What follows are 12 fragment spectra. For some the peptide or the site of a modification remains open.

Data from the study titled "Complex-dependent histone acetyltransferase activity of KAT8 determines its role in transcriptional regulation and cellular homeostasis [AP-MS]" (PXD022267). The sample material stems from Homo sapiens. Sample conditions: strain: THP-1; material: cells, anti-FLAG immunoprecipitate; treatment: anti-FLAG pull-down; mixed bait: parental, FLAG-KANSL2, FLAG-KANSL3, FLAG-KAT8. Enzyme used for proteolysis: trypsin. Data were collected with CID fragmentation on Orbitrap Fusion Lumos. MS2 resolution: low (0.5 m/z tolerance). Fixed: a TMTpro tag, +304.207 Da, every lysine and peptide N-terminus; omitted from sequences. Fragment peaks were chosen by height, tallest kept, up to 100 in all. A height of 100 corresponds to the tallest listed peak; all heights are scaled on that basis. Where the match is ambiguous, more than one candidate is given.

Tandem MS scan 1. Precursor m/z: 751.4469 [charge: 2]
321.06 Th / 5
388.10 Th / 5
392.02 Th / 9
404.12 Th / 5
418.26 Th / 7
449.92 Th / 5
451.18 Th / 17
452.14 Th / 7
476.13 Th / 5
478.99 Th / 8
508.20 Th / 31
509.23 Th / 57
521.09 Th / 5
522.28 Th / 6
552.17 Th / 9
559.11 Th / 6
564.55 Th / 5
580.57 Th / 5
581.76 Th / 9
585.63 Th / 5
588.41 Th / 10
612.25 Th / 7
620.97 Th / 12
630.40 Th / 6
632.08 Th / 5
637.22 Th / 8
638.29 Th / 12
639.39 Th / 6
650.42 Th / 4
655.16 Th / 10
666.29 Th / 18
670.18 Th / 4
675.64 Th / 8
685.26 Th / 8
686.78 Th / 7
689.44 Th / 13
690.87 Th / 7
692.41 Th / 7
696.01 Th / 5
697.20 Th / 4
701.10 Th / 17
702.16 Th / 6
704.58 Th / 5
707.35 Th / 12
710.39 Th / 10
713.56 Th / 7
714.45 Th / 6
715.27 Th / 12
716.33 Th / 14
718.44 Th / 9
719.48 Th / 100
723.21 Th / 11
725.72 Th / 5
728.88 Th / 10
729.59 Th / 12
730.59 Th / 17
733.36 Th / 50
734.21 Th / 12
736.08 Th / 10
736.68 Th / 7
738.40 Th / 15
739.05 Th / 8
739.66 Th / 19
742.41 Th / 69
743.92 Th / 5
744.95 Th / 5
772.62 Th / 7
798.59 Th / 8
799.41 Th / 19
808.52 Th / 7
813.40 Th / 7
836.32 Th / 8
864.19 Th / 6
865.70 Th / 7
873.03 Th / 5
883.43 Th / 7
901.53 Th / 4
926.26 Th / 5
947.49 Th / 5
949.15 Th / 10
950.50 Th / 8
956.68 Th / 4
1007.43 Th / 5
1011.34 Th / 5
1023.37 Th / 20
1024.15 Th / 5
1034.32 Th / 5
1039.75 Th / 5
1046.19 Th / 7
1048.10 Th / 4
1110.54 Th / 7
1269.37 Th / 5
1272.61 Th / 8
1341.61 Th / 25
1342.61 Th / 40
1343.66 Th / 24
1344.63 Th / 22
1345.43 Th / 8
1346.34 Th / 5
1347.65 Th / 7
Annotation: y2+ +TK 552.17, y3+ +N 666.29, y4+ +F 813.40, y6+ +PL 1023.37, y7+ +S 1110.54, b1+ +S 392.02, b2+ +S 478.99, b4+ +PL 689.44, b5+ +F 836.32, b6+ +N 950.50, y1+ or a2+ 451.18, precursor-H2O++ 742.41
Leading candidate: SSPLFNTK, probability 90%
Mods: only the fixed ones | Observed mass: 1500.879 Da | Peptide ends: one end was not made by the enzyme | Order not shown by the fragments: P3-L4, T7-K8

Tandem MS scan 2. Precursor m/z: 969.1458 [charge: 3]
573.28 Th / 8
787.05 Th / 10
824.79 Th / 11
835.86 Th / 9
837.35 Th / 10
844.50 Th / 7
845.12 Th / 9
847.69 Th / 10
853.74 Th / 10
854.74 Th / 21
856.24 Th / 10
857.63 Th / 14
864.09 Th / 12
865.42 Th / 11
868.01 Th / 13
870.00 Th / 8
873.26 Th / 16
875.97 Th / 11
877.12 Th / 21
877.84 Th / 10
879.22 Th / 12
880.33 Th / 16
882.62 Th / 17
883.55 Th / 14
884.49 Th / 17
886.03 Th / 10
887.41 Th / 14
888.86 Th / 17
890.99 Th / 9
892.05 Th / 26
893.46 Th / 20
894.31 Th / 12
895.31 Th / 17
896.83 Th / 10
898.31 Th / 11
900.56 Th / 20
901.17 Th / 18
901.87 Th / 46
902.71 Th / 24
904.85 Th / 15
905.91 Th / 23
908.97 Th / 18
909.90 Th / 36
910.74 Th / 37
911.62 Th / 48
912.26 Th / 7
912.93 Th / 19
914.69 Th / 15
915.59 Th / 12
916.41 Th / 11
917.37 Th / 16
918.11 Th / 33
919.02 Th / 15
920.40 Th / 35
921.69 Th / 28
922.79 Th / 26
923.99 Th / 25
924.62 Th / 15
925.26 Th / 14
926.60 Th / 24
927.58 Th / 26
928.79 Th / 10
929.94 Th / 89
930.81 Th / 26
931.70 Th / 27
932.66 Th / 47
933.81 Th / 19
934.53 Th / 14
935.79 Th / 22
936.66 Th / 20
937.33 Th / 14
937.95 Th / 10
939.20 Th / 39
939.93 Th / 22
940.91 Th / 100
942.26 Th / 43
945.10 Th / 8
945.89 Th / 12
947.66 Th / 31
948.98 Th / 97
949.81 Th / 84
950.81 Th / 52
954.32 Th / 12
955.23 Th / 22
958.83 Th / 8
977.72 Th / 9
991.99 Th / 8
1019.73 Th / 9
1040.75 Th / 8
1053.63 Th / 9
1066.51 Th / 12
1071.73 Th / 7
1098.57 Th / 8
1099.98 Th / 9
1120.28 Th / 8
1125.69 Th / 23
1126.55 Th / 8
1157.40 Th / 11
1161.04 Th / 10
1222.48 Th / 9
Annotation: -
Leading candidate: not identified
Observed mass: 2904.416 Da

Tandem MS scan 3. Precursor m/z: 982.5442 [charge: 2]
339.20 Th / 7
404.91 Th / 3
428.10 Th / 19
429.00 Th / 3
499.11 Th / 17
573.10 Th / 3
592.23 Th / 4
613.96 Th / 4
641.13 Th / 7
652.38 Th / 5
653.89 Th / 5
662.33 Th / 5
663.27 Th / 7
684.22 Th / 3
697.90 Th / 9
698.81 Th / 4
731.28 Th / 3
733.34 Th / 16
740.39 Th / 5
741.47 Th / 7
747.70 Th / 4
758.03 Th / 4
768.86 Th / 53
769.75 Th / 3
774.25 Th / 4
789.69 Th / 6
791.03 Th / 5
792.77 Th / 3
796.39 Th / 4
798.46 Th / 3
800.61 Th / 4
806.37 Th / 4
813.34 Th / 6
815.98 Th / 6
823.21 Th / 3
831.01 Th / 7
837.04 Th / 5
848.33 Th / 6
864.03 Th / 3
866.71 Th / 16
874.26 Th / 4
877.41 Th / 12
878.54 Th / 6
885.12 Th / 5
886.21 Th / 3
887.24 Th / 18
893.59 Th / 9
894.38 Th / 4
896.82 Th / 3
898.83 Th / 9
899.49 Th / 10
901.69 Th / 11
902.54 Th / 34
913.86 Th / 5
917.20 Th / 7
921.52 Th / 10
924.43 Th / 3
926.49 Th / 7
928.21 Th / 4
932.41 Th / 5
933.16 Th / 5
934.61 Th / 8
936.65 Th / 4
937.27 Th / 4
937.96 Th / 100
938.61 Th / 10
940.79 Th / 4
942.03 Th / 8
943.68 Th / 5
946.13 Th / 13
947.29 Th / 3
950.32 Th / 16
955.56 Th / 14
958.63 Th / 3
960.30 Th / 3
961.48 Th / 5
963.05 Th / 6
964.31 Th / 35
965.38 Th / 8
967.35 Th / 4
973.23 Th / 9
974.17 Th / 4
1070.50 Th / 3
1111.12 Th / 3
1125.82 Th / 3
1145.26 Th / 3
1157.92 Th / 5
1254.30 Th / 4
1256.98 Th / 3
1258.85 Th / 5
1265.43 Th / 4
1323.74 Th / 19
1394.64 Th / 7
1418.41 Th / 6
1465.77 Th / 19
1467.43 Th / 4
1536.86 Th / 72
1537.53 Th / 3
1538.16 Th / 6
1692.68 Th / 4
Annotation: y5+ 428.10, y6+ +A 499.11, y9+ +VAA 740.39, y10+ +F 887.24, b10+ 1323.74, b11+ +A 1394.64, b12+ +A 1465.77, b13+ +A 1536.86, precursor-H2O++ 973.23, y5+ isotope 429.00
Leading candidate: AFLADPSAFVAAAPVAAA, probability 90%
Mods: only the fixed ones | Observed mass: 1963.074 Da | Peptide ends: one end was not made by the enzyme | Order not shown by the fragments: A1-A8, P14-A18

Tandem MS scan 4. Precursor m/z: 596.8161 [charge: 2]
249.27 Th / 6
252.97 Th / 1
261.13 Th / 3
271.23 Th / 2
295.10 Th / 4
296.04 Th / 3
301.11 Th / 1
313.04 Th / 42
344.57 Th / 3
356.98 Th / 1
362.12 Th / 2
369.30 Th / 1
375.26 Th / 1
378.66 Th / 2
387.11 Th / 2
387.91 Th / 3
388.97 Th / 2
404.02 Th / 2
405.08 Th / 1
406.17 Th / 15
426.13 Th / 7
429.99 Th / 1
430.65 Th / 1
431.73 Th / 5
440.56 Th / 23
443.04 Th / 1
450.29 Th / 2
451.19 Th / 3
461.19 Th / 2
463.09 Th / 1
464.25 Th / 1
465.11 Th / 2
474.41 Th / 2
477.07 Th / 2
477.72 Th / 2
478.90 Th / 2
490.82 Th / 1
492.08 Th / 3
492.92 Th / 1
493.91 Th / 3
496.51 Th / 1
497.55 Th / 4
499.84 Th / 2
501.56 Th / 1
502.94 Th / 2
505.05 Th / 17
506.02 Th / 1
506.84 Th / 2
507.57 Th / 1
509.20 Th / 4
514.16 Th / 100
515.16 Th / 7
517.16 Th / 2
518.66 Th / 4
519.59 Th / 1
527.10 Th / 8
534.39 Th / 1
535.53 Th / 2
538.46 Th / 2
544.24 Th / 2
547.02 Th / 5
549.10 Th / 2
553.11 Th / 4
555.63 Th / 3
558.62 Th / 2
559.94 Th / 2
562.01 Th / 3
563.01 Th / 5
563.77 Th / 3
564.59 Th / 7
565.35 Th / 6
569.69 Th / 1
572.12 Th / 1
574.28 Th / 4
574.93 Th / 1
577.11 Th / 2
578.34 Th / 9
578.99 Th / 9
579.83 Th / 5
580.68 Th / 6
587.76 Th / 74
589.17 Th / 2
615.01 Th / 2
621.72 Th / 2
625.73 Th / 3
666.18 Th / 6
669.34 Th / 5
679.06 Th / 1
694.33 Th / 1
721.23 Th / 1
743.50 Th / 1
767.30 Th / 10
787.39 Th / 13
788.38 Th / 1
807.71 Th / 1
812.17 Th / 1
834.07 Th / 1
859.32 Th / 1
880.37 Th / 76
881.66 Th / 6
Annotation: y2+ +M(+15.99)F 313.04, y3+ +I 426.13, y4+ +T 527.10, y6+ +PY 787.39, b1+ +T 406.17, b3+ +PY 666.18, b4+ +T 767.30, b5+ +I 880.37, y4-H2O+ 509.20, precursor-H2O++ 587.76, y6+ isotope 788.38
Leading candidate: TPYTIM(+15.99)F, probability 95%
Mods: oxidation on M6 | Observed mass: 1191.618 Da | Peptide ends: one end was not made by the enzyme | Order not shown by the fragments: P2-Y3, M6-F7

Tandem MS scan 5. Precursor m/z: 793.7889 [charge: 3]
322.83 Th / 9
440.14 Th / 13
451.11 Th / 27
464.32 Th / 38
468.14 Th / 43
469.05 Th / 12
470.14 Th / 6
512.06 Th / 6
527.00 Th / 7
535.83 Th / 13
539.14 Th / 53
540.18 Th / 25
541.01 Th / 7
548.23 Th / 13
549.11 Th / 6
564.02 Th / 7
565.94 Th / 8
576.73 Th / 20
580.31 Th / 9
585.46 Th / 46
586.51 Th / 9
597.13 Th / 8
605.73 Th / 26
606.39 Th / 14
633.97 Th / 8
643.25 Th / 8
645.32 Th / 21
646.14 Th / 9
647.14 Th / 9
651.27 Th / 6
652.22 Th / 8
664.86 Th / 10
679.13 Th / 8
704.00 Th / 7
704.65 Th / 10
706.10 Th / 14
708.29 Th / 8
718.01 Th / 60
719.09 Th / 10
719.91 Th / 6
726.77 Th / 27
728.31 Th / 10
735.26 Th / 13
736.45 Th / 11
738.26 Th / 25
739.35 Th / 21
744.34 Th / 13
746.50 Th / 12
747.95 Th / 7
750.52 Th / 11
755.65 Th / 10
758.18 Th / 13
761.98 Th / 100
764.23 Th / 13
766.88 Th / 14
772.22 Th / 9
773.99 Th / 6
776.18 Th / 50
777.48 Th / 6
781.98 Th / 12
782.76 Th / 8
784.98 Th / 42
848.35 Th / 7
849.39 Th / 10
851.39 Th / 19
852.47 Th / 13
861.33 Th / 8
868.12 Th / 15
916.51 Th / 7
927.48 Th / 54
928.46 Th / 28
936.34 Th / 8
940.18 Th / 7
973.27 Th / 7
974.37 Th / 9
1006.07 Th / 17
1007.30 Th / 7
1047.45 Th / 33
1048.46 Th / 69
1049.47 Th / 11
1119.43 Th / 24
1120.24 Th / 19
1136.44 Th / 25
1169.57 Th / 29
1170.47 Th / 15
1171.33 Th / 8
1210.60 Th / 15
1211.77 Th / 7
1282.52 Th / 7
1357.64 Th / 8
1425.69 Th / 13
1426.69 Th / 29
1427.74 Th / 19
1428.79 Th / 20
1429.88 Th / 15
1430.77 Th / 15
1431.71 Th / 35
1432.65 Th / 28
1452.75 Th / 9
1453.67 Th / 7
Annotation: y1+ +K 451.11, y2+ +P 548.23, y3+ +P 645.32, y6+ +PAN 927.48, y6++ 464.32, y9+ +PSV 1210.60, y9++ 605.73, y11++ +PV 704.00, b9+ 1169.57, b9++ 585.46, b10++ +P 633.97, b12+ +SV 1452.75, b12++ 726.77, b15++ +PAN 868.12, b16++ +P 916.51, b4-H2O+ 643.25, b5-H2O+ 744.34, b12-H2O++ 718.01, y2+ isotope 549.11, y3+ isotope 646.14, y6+ isotope 928.46, b9+ isotope 1170.47, y9+ isotope 1211.77, b12+ isotope 1453.67
Leading candidate: ATSPTPNPVPSVPANPPK, probability 90%
Mods: only the fixed ones | Observed mass: 2378.345 Da | Peptide ends: one end was not made by the enzyme | Order not shown by the fragments: A1-N7, P8-V9, S11-V12, P13-N15

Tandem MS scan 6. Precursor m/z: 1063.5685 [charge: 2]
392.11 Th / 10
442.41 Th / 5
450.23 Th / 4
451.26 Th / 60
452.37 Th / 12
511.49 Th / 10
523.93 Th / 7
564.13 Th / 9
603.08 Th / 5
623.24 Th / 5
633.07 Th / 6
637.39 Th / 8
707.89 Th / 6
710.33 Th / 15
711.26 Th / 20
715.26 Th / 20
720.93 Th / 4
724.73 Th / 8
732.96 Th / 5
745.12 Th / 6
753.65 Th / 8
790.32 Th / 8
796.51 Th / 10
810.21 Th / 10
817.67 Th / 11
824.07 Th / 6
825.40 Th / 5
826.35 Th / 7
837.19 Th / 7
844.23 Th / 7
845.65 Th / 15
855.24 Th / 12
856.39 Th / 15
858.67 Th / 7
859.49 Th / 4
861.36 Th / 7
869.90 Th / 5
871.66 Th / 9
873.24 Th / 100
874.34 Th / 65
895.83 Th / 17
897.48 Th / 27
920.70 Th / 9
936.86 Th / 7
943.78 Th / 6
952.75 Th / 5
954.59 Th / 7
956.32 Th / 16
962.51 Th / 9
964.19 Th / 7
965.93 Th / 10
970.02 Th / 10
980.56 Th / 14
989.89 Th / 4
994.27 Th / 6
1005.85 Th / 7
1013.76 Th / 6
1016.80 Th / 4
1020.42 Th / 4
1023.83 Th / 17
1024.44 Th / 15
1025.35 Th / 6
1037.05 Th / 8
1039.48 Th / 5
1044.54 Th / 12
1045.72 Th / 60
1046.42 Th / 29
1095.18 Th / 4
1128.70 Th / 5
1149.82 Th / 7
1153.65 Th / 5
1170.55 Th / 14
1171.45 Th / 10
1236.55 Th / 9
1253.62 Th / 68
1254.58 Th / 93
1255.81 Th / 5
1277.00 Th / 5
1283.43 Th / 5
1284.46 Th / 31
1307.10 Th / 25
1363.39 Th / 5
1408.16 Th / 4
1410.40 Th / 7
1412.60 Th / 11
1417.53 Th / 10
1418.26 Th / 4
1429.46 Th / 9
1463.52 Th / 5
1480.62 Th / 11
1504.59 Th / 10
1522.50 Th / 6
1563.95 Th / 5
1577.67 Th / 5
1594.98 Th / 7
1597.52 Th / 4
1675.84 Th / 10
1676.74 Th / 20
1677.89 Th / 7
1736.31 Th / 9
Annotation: y1+ +K 451.26, y3+ +C(+47.98)L 715.26, y5+ +LQ 956.32, y8+ +PSL 1253.62, b1+ +S 392.11, b4+ +SGS 623.24, b5+ +S 710.33, b6+ +Y 873.24, b9+ +PSL 1170.55, b13+ 1675.84, y4-H2O+ 825.40, y4-NH3+ 826.35, y8-NH3+ 1236.55, b6-H2O+ 855.24, b8-H2O+ 1039.48, y1+ isotope 452.37, b6+ isotope 874.34, b9+ isotope 1171.45
Leading candidate: SSGSSYPSLLQC(+47.98)LK, probability 90%
Mods: trioxidation on C12 | Observed mass: 2125.122 Da | Order not shown by the fragments: S2-S4, P7-L9, L10-Q11, C12-L13

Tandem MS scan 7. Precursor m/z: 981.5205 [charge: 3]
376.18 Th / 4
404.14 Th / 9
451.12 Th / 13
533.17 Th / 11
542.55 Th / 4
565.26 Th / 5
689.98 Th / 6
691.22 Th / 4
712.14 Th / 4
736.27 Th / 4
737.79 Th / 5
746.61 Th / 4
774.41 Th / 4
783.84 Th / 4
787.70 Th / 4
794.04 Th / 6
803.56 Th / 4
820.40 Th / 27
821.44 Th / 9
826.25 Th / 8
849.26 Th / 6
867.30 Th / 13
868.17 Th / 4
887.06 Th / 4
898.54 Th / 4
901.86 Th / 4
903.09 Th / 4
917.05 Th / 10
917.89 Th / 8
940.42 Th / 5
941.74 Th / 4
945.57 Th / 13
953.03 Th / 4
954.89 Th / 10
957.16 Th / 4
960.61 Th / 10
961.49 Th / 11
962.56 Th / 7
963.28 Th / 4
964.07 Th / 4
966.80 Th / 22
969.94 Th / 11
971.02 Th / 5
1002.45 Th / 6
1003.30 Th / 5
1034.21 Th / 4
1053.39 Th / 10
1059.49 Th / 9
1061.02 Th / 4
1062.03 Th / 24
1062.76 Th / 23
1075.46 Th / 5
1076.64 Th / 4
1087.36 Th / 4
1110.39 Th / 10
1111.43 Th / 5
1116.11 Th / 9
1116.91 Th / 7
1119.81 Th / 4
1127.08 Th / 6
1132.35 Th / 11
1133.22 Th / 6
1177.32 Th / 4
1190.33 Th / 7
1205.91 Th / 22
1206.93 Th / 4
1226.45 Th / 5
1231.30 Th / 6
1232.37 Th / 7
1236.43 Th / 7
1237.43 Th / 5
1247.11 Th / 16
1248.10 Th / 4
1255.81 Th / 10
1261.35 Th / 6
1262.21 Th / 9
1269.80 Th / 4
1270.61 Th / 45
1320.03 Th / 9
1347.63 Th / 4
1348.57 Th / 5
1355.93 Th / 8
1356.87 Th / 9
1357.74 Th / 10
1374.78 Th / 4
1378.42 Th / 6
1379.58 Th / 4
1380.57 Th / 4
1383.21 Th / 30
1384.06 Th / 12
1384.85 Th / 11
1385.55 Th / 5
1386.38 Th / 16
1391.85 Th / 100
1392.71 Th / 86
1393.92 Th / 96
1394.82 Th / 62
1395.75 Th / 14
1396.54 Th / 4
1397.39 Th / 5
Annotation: -
Leading candidate: unidentified
Observed mass: 2941.540 Da

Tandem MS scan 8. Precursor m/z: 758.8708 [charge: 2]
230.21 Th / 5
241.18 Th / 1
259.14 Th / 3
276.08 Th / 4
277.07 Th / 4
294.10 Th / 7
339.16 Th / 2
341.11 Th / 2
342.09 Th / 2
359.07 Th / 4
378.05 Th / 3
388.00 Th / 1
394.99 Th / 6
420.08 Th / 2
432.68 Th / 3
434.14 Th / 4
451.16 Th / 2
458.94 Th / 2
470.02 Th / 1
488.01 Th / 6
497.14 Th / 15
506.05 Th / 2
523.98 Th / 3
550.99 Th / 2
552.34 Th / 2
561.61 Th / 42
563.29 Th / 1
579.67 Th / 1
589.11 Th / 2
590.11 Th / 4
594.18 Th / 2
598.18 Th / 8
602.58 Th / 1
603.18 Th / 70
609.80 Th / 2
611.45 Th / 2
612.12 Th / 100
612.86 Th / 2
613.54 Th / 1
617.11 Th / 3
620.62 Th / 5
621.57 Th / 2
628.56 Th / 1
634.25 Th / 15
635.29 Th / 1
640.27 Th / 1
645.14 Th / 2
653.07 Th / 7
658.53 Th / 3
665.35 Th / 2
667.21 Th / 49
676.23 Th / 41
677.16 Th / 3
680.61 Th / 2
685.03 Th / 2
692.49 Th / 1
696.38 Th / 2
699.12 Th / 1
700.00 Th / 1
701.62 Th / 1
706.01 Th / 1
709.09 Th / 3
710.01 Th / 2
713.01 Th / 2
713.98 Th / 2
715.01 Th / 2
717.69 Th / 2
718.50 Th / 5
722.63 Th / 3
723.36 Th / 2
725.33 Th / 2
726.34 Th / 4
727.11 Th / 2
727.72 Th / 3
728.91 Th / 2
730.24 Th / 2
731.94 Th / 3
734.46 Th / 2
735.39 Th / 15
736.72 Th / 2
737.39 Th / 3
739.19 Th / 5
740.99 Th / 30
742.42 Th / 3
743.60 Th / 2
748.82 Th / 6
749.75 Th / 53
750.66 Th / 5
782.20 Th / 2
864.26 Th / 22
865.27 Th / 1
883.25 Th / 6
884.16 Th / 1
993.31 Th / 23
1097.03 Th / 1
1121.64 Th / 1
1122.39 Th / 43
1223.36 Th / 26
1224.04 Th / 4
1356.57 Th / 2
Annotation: y2+ +QF 294.10, y3+ +T 394.99, y4+ +E 523.98, y5+ +E 653.07, y6+ +E 782.20, y7+ +T 883.25, b1+ +D 420.08, b3+ +TL 634.25, b4+ +T 735.39, b5+ +E 864.26, b6+ +E 993.31, b7+ +E 1122.39, b8+ +T 1223.36, y3-NH3+ 378.05, precursor-H2O++ 749.75, b3+ isotope 635.29, y7+ isotope 884.16
Leading candidate: DTLTEEETQF, probability 99%
Mods: only the fixed ones | Observed mass: 1515.727 Da | Peptide ends: one end was not made by the enzyme | Order not shown by the fragments: T2-L3, Q9-F10

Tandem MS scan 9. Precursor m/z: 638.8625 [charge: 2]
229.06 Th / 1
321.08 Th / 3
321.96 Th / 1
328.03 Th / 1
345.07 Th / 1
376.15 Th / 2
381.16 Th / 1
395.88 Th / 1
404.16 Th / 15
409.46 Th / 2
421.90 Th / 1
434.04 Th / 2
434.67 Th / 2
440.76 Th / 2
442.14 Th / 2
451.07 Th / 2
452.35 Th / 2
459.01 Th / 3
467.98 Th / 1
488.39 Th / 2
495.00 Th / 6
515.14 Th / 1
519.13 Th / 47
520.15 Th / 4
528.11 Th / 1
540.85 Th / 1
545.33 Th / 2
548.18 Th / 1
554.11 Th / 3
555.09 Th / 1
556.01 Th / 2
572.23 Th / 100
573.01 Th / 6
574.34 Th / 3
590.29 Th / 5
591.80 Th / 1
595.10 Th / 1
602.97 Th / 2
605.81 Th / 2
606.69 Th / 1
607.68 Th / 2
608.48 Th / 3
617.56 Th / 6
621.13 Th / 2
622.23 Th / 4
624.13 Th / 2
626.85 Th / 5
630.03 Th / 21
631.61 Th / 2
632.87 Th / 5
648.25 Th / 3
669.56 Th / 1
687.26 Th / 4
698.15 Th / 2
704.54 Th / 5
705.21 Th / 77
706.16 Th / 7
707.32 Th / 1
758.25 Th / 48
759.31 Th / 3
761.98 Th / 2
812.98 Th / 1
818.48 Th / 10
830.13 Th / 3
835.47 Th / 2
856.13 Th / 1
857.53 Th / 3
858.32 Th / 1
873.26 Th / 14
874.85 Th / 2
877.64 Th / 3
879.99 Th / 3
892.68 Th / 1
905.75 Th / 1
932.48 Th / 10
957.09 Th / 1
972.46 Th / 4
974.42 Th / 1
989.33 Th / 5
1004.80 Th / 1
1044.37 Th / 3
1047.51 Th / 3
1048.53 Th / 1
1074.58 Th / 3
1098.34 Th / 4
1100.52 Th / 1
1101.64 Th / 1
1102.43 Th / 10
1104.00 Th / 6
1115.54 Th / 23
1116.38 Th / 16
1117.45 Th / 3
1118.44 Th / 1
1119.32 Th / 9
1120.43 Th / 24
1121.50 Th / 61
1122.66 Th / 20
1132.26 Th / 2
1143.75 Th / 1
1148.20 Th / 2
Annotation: y5+ 572.23, y7+ +AD 758.25, y8+ +D 873.26, b1+ +V 404.16, b2+ +D 519.13, b3+ +A 590.29, b4+ +D 705.21, b5+ +I 818.48, b6+ +N 932.48, b7+ +G 989.33, b8+ +L 1102.43, a1+ 376.15, precursor-H2O++ 630.03, b2+ isotope 520.15, b4+ isotope 706.16, y7+ isotope 759.31
Leading candidate: VDADINGLR, probability 99%
Mods: only the fixed ones | Observed mass: 1275.710 Da | Peptide ends: one end was not made by the enzyme | Order not shown by the fragments: none

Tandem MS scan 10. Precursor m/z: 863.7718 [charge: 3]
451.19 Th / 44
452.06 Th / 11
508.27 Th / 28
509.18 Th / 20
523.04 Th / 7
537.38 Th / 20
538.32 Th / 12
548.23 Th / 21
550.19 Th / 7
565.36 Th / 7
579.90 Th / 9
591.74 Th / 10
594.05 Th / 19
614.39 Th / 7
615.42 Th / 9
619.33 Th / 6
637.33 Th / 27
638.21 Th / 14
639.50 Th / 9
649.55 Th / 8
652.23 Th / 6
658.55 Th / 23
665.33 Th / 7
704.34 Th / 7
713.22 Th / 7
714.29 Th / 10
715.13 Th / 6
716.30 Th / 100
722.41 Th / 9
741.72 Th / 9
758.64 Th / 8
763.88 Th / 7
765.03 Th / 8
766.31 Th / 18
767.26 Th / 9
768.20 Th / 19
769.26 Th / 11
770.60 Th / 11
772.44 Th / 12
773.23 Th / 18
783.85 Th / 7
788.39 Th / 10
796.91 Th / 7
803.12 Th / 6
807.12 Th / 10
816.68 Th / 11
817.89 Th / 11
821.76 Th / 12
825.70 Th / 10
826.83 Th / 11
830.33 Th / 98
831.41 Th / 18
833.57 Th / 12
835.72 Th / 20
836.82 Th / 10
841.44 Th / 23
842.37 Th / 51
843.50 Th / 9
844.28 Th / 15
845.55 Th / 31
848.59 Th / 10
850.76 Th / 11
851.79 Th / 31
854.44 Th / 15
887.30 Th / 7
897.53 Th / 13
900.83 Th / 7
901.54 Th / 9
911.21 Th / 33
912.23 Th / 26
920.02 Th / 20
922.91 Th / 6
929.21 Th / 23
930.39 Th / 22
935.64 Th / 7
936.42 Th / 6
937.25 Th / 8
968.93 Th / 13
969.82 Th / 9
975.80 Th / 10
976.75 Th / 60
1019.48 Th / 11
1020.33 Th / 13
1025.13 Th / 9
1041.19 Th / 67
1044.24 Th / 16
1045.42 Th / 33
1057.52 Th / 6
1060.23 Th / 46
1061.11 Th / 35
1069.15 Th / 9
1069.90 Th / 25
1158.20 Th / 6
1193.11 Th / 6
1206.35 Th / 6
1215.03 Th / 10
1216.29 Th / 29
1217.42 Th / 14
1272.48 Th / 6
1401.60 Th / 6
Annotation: y1+ +K 451.19, y2+ +G 508.27, y3+ +E 637.33, y4+ +E 766.31, y5+ +Y 929.21, y6+ +D 1044.24, y8+ +DI 1272.48, y9+ +E 1401.60, b3+ +NWY 768.20, b6++ +PAH 537.38, b8++ +IE 658.55, b9++ +D 716.30, b10++ +I 772.44, b11++ +D 830.33, b12++ +Y 911.21, b13++ +E 975.80, b15++ +EG 1069.15, y3-H2O+ 619.33, y1+ isotope 452.06, y3+ isotope 638.21, y4+ isotope 767.26, b3+ isotope 769.26
Leading candidate: NWYPAHIEDIDYEEGK at M+2, probability 98%
Mods: only the fixed ones | Observed mass: 2588.294 Da (M+2 peak) | Order not shown by the fragments: N1-Y3, P4-H6

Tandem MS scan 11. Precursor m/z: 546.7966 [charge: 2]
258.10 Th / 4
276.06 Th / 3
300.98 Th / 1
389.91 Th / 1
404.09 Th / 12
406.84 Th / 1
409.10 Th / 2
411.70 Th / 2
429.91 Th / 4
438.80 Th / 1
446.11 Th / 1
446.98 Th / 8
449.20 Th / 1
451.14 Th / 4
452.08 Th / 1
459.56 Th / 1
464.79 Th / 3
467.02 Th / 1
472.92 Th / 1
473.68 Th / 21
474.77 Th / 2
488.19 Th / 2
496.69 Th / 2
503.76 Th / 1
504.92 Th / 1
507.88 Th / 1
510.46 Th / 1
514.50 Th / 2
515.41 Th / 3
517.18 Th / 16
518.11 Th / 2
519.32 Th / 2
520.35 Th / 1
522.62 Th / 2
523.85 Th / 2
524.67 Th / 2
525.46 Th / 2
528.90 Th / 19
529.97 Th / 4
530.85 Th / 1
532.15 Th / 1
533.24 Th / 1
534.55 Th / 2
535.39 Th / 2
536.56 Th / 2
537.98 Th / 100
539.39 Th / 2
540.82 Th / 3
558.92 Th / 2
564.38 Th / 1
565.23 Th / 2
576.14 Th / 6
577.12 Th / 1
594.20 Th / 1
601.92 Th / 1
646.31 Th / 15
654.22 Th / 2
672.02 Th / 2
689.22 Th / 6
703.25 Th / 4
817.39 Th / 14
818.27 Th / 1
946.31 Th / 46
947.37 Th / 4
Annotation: y2+ +EQ 276.06, y4+ +GN 446.98, y5+ +E 576.14, y6+ +L 689.22, b1+ +V 404.09, b2+ +L 517.18, b3+ +E 646.31, b4+ +G 703.25, b5+ +N 817.39, b6+ +E 946.31, y2-H2O+ 258.10, precursor-H2O++ 537.98, b2+ isotope 518.11, y5+ isotope 577.12, b5+ isotope 818.27, b6+ isotope 947.37
Leading candidate: VLEGNEQ, probability 99%
Mods: only the fixed ones | Observed mass: 1091.579 Da | Peptide ends: one end was not made by the enzyme | Order not shown by the fragments: none

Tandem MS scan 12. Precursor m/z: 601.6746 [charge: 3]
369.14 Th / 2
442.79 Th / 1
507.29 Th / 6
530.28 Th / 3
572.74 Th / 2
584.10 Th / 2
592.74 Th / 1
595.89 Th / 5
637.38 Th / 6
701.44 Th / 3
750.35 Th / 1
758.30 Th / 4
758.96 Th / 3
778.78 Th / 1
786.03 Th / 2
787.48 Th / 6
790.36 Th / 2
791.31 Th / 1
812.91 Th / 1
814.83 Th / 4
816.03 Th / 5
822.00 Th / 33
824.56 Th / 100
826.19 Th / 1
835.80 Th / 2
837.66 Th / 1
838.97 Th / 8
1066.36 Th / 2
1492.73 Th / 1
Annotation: y4+ 530.28, y6+ +ME 790.36, b1++ +K 369.14, b3++ +FE 507.29, b4++ +M 572.74, b5++ +E 637.38, b6++ +Q 701.44, b7++ +N 758.30, b8++ +L 814.83, precursor-H2O+++ 595.89, y6+ isotope 791.31
Leading candidate: KFEMEQNLR, probability 99%
Mods: only the fixed ones | Observed mass: 1802.002 Da | Peptide ends: one end was not made by the enzyme | Order not shown by the fragments: F2-E3